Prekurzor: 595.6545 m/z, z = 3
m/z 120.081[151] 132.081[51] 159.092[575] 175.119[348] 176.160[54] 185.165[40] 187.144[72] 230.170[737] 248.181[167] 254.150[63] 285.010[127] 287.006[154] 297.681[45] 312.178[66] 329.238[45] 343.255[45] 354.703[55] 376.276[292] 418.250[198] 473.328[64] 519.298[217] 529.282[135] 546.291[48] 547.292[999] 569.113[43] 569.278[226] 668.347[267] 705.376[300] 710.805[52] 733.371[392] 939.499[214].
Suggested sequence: [+229.1629]-TSEWIGTLVEQHR, fairly high / [+229.1629]-TSEWIGTIVEQHR, very low
Mass alone cannot separate the I and L versions.
Molecular formula: C76[13C]4H126N21[15N]O24 | Bonds covered: 8 of 12 | Precursor neutral mass: 1783.942 Da | Order taken from the database: T1-S2, G6-L8, E10-Q11
Peak assignments (best match):
m/z 120.081[151][?] 132.081[51][?] 159.092[575][immonium W] 175.119[348][y1] 176.160[54][?] 185.165[40][?] 187.144[72][?] 230.170[737][tag ion] 248.181[167][?] 254.150[63][?] 285.010[127][?] 287.006[154][?] 297.681[45][?] 312.178[66][y2] 329.238[45][?] 343.255[45][?] 354.703[55][?] 376.276[292][?] 418.250[198][b2] 473.328[64][?] 519.298[217][a3] 529.282[135][b3-H2O] 546.291[48][?] 547.292[999][b3] 569.113[43][?] 569.278[226][y4] 668.347[267][y5] 705.376[300][a4] 710.805[52][?] 733.371[392][b4] 939.499[214][y8].

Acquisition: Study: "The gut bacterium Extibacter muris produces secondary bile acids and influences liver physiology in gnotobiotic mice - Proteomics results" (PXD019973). Taxonomy: Mus musculus. Conditions of this sample: material: liver. Protein cleavage by trypsin. Acquisition was done on Q Exactive HF.